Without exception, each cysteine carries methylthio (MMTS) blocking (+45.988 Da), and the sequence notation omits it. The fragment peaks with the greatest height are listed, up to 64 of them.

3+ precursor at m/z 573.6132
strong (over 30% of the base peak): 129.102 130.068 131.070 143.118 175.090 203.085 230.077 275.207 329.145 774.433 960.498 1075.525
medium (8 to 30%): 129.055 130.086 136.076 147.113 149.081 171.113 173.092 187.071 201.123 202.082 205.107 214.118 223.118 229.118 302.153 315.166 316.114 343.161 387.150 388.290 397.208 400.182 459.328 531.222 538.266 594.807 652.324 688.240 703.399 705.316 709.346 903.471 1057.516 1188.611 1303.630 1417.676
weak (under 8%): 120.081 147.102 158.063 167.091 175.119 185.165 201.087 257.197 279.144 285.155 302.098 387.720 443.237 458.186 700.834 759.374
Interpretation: MAVNDIDGEAEDAIKK - 0.99
Monoisotopic mass: 1717.8193 Da | Matched intensity: 81% | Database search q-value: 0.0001
Fragment annotation: [(129.10, "y1-H2O"), (130.09, "y1-NH3"), (143.12, "int. AV-CO"), (147.11, "y1"), (171.11, "int. AV"), (173.09, "int. EA-CO"), (175.09, "a2"), (187.07, "int. GE"), (201.09, "int. EA"), (201.12, "int. DI-CO"), (202.08, "int. ND-CO"), (203.09, "b2"), (214.12, "int. VN"), (229.12, "int. DI"), (230.08, "int. ND"), (257.20, "y2-H2O"), (275.21, "y2"), (285.16, "int. AVN"), (302.10, "int. DGE"), (302.15, "b3"), (316.11, "int. AED"), (329.15, "int. VND"), (343.16, "int. NDI"), (387.15, "int. GEAE"), (387.72, "y7++"), (388.29, "y3"), (400.18, "int. AVND"), (443.24, "y8-H2O++"), (458.19, "int. NDID"), (459.33, "y4"), (531.22, "b5"), (538.27, "y10++"), (594.81, "y11++"), (652.32, "y12++"), (700.83, "y13-NH3++"), (703.40, "y6"), (709.35, "y13++"), (774.43, "y7"), (903.47, "y8"), (960.50, "y9"), (1057.52, "y10-H2O"), (1075.53, "y10"), (1188.61, "y11"), (1303.63, "y12"), (1417.68, "y13")]

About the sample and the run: Source organism: Marchantia polymorpha. Cleaved with trypsin. The fragmentation method was HCD, and the measurements were made on Orbitrap Exploris 480.